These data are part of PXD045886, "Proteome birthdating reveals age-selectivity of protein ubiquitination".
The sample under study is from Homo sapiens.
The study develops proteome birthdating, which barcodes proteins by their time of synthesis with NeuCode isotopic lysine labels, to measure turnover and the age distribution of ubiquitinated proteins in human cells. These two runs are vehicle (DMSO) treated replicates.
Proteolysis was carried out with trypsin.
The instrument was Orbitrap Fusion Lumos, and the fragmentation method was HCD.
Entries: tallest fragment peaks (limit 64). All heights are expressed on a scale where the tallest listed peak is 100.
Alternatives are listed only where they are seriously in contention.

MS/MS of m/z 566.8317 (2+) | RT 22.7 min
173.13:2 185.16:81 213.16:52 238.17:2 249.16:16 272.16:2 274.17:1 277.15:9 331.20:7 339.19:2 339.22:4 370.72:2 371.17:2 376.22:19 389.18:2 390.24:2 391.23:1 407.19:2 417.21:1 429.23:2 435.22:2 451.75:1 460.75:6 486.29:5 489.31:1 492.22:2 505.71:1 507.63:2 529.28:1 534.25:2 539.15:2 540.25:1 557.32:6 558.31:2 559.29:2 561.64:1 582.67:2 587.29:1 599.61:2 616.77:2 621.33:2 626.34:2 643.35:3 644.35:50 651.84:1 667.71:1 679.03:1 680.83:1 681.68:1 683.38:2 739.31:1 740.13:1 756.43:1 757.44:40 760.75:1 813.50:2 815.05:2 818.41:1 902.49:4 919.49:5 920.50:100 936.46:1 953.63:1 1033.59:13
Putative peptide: VLYLSAFTSK[+4.0251] (99%)
Modifications: a SILAC label on K10 | Molecular formula: C54H81[2H]4N11O15 | Calculated monoisotopic mass: 1131.6478 Da | Precursor error: +1.0 ppm | Explained intensity: 85% | Bond coverage: 8 of 9 | Protein match: Thy-1 membrane glycoprotein (THY1, P04216) | Position in protein: 88-97 | Order not fixed by the main ion series: S9-K10
Peak identities: y(2) = 238.17, y(3) = 339.22, y(4) = 486.29, y(5) = 557.32, y(6) = 644.35, y(7) = 757.44, y(8) = 920.50, y(8) 2+ = 460.75, y(9) = 1033.59, b(2) = 213.16, b(3) = 376.22, b(4) = 489.31, y(6)-H2O = 626.34, y(8)-H2O = 902.49, y(8)-H2O 2+ = 451.75, a(2) = 185.16, internal LY-CO = 249.16, internal LSA = 272.16, internal LY = 277.15, internal LYL = 390.24, internal SAFT = 407.19, internal YLSA = 435.22